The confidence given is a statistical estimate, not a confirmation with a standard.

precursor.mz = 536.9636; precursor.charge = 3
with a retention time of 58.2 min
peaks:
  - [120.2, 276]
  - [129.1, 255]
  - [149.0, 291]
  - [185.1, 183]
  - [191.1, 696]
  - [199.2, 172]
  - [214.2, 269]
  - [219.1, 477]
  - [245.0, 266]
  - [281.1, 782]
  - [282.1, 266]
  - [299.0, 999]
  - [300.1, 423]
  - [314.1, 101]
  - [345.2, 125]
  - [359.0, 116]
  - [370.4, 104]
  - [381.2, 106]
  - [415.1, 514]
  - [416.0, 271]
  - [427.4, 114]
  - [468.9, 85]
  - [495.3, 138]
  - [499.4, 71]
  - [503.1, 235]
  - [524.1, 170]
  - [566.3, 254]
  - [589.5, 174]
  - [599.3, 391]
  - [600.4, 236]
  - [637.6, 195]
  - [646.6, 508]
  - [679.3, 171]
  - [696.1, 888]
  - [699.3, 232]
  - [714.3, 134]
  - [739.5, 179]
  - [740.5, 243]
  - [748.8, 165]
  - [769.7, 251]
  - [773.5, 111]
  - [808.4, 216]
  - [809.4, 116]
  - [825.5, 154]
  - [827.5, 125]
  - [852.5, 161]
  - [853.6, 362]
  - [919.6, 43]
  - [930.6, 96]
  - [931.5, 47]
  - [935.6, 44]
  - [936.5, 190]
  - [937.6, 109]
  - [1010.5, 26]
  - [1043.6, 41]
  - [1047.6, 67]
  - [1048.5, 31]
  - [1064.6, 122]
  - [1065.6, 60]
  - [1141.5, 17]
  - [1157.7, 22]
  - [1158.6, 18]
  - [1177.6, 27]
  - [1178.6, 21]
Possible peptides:
1. AFVNIQKELANFSK - 99%
Mods: none
Chemical formula: C74H117N19O21
Precursor error: +1.1 ppm
Matched intensity: 41%
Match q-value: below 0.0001
Protein match: Ribosomal biogenesis factor (Rbis, Q0VG62)
Measured neutral mass: 1607.869 Da
Marked peaks: 120.2 [immonium F], 129.1 [y1-18], 191.1 [a2], 219.1 [b2], 381.2 [y3], 468.9 [y8^2+], 495.3 [y4], 566.3 [y5], 589.5 [y10^2+], 637.6 [y11-18^2+], 646.6 [y11^2+], 679.3 [y6], 696.1 [y12^2+], 769.7 [y13^2+], 808.4 [y7], 809.4 [y7 13C], 919.6 [y8-17], 930.6 [b8], 931.5 [b8 13C], 936.5 [y8], 937.6 [y8 13C], 1043.6 [b9], 1047.6 [y9-17], 1048.5 [y9-17 13C], 1064.6 [y9], 1065.6 [y9 13C], 1177.6 [y10], 1178.6 [y10 13C]

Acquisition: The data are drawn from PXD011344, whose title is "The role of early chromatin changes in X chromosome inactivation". organism=Mus musculus. Conditions of this sample: strain: TX1072 female embryonic stem cell line or derived clone; material: embryonic stem cell nuclear extract; extract: anti-FLAG immunoprecipitation, on-bead digest. Cleavage enzyme: trypsin. The peptide ions were fragmented by HCD; the mass spectrometer was Orbitrap Fusion. Fragment tolerance: 0.5 m/z.